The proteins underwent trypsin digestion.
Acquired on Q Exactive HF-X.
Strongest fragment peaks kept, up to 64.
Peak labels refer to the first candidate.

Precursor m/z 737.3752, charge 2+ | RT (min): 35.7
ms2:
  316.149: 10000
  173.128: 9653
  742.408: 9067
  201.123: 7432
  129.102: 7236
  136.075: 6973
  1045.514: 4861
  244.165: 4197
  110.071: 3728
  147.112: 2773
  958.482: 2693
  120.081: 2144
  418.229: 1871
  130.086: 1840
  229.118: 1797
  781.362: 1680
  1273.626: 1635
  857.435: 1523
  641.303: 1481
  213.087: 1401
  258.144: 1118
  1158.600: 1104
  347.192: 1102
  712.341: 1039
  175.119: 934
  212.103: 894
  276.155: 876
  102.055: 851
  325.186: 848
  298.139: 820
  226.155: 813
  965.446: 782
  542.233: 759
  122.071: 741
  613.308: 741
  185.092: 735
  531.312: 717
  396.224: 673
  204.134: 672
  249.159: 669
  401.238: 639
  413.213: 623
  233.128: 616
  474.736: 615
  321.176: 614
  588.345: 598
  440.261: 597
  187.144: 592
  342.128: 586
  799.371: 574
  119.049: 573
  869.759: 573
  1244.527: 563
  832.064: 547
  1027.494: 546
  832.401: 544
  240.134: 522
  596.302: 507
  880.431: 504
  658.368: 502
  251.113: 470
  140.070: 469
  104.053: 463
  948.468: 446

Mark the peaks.
imm. E at 102.055, y(1)-18 at 129.102, y(1)-17 at 130.086, y(1) at 147.112, a(2) at 173.128, DP-28 internal at 185.092, b(2) at 201.123, PN internal at 212.103, DP internal at 213.087, LD internal at 229.118, y(2)-18 at 258.144, y(2) at 276.155, b(3)-18 at 298.139, b(3) at 316.149, PNL internal at 325.186, y(3) at 347.192, PNLA internal at 396.224, y(4) at 418.229, y(5) at 531.312, PNLAAE internal at 596.302, y(7) at 742.408, y(8) at 857.435, y(9) at 958.482, y(10)-18 at 1027.494, y(10) at 1045.514, y(11) at 1158.600, y(12) at 1273.626

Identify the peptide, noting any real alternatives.
SLDLSTDPNLAAEK
Match confidence: 99%

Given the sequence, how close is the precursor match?
That is an error of 0.0 ppm, since the calculated m/z is 737.3752.

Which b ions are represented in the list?
b2 and b3.

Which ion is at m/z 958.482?
Peak m/z 958.482 -> y(9): the last 9 residues (TDPNLAAEK), charge 1+.

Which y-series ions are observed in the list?
y1, y2, y3, y4, y5, y7, y8, y9, y10, y11 and y12.